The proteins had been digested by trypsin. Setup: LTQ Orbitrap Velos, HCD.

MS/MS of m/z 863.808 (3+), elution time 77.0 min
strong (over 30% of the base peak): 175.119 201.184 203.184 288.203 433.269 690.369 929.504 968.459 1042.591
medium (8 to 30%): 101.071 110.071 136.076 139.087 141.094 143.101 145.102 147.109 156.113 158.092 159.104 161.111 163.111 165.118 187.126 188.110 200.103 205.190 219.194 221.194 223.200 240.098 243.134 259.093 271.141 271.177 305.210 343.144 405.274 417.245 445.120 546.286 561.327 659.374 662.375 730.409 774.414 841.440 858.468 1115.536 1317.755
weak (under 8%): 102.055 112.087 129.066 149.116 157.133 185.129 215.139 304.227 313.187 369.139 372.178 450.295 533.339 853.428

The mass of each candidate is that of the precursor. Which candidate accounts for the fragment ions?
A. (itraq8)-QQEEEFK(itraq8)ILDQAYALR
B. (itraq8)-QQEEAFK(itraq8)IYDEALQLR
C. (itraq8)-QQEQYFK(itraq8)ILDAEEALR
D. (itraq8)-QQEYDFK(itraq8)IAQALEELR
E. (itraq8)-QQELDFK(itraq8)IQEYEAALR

The answer is (itraq8)-QQEYDFK(itraq8)IAQALEELR, option D.

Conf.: almost certain
Annotated peaks: y1 175.119, y2 288.203, y3 417.245, y4 546.286, y5 659.374, y6 730.409, y7 858.468, y8 929.504, y9 1042.591, b1 433.269, b2 561.327, b3 690.369, b4 853.428, b5 968.459, b6 1115.536, b7++ 774.414, y1-NH3 158.092, y2-NH3 271.177, y7-NH3 841.440, a1 405.274, a2 533.339, a3 662.375, IA-CO internal 157.133, IA internal 185.129, AQ internal 200.103, LE-CO internal 215.139, LE internal 243.134, EE internal 259.093, AQA internal 271.141, IAQ internal 313.187, LEE internal 372.178, immonium Q 101.071, immonium E 102.055, immonium R-NH3 112.087, immonium Y 136.076, cleaved tag 305.210